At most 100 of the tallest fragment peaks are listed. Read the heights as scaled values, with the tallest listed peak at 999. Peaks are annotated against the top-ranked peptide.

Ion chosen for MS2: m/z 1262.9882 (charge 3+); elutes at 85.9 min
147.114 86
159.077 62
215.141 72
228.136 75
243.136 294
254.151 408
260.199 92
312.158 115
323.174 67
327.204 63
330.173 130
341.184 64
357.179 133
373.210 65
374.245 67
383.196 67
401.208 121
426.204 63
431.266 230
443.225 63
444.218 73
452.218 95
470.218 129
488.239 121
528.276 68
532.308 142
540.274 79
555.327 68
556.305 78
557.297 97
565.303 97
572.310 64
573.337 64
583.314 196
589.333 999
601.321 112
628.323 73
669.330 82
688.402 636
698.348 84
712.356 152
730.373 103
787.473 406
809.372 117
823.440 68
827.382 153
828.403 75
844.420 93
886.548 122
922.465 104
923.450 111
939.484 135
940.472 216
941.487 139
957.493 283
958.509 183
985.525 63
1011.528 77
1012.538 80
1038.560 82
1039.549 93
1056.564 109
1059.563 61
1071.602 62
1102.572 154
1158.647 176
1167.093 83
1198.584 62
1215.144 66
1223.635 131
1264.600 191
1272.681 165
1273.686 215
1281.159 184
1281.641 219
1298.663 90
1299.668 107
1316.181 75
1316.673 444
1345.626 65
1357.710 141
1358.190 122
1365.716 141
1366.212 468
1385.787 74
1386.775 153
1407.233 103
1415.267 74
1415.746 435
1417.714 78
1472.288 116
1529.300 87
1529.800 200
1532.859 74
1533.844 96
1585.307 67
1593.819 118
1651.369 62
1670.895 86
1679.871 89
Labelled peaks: 147.114 y(1) +K; 260.199 y(2) +I; 374.245 y(3) +N; 431.266 y(4) +G; 532.308 y(5) +T; 589.333 y(6) +G; 688.402 y(7) +V; 787.473 y(8) +V; 886.548 y(9) +V; 1071.602 y(11) +NA; 1158.647 y(12) +S; 1273.686 y(13) +N[+0.9840]; 1386.775 y(14) +L; 1533.844 y(15) +F; 1670.895 y(16) +H; 985.525 y(19)^2+ +ANN; 1102.572 y(21)^2+ +SF; 1167.093 y(22)^2+ +E; 1223.635 y(23)^2+ +L; 1281.159 y(24)^2+ +D; 1316.673 y(25)^2+ +A; 1366.212 y(26)^2+ +V; 1415.746 y(27)^2+ +V; 1472.288 y(28)^2+ +L; 1529.300 y(29)^2+ +N; 1593.819 y(30)^2+ +E; 159.077 b(2) +GT; 401.208 b(4) +LE; 488.239 b(5) +S; 601.321 b(6) +L; 730.373 b(7) +E; 844.420 b(8) +N; 957.493 b(9) +L; 1056.564 b(10) +V; 572.310 y(6)-NH3; 941.487 y(18)-NH3^2+; 1215.144 y(23)-NH3^2+; 1357.710 y(26)-NH3^2+; 1407.233 y(27)-NH3^2+; 1585.307 y(30)-NH3^2+; 254.151 b(3)-H2O; 383.196 b(4)-H2O; 470.218 b(5)-H2O; 583.314 b(6)-H2O; 712.356 b(7)-H2O; 827.382 b(8)-NH3; 939.484 b(9)-H2O; 940.472 b(9)-NH3; 1038.560 b(10)-H2O; 1039.549 b(10)-NH3; 373.210 a(4); 215.141 int. TL; 228.136 int. NL; 243.136 int. LE; 327.204 int. NLV; 357.179 int. LEN; 1529.800 y(29)^2+ iso1
Peptide matches:
#1 GTLESLENLVVADLESFANNHFLN[+0.9840]SNAVVVGTGNIK: 0.95
PTMs: deamidation on N24 | Elemental formula: C166H264N44O57 | Theoretical neutral mass: 3785.9112 Da | Matched intensity: 71% | Cleavages seen: 29 of 35 | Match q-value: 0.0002 | Protein match: Cytochrome b-c1 complex subunit 1, mitochondrial (COR1, P07256) | Precursor neutral mass: 3785.943 Da | Order not fixed by the main ion series: G1-T2, L3-E4, S16-F17, A18-N20, N26-A27

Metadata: Derived from Saccharomyces cerevisiae. The sample: material: mitochondria; genotype: wild type; method: Orbitrap Exploris 480, DDA positive mode. Proteins were cut into peptides with trypsin. Peptide fragmentation: HCD.